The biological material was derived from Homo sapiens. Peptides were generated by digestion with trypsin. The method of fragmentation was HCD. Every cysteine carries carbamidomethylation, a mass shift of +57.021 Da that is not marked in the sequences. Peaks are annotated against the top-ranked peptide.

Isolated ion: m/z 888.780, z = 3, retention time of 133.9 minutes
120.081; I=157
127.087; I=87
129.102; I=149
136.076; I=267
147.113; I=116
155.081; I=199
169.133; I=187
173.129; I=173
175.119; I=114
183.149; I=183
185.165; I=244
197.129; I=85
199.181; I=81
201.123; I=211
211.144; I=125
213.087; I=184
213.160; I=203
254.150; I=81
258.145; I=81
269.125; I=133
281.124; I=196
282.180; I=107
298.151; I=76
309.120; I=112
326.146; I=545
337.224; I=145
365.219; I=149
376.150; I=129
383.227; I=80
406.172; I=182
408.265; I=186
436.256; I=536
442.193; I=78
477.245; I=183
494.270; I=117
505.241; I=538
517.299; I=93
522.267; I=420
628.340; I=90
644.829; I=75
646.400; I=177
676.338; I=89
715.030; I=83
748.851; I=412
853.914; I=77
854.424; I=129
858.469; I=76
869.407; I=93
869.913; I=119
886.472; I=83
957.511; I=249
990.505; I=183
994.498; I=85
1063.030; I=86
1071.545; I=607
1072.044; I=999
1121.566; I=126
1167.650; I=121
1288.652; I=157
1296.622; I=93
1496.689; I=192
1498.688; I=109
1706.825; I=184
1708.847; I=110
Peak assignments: 147.113 (y1), 517.299 (y4), 990.505 (y8), 1121.566 (y9), 1496.689 (y12), 748.851 (y12²⁺), 1706.825 (y14), 853.914 (y14²⁺), 994.498 (y17²⁺), 1071.545 (y19²⁺), 155.081 (b2), 326.146 (b4), 522.267 (b6), 676.338 (b8), 886.472 (b10), 957.511 (b11), 1167.650 (b13), 129.102 (y1-H2O), 258.145 (y2-H2O), 1063.030 (y19-NH3²⁺), 309.120 (b4-NH3), 406.172 (b5-NH3), 505.241 (b6-NH3), 127.087 (a2), 298.151 (a4), 494.270 (a6), 169.133 (internal PV-CO), 183.149 (internal PL-CO), 197.129 (internal PV), 211.144 (internal PL), 213.087 (internal PD), 254.150 (internal VPG), 269.125 (internal PGN), 282.180 (internal PLA), 365.219 (internal PGPL), 376.150 (internal PDY), 436.256 (internal PGPLA), 136.076 (imm. Y), 854.424 (y14²⁺ iso1), 1072.044 (y19²⁺ iso1)
Best hit: GPGNPVPGPLAPLPDYMSEEKLQEK picked at isotope +1
Confidence: 90%
Other candidates: none close
Modifications: none | Molecular formula: C119H187N29O38S | Theoretical neutral mass: 2662.3313 Da | Taxon: Homo sapiens | Observed mass: 2663.318 Da (M+1 peak) | Residues the ladder does not order: G1-P2, G3-N4, P5-V6, P7-G8, P9-L10, P12-L13, P14-Y16, S18-K21, L22-E24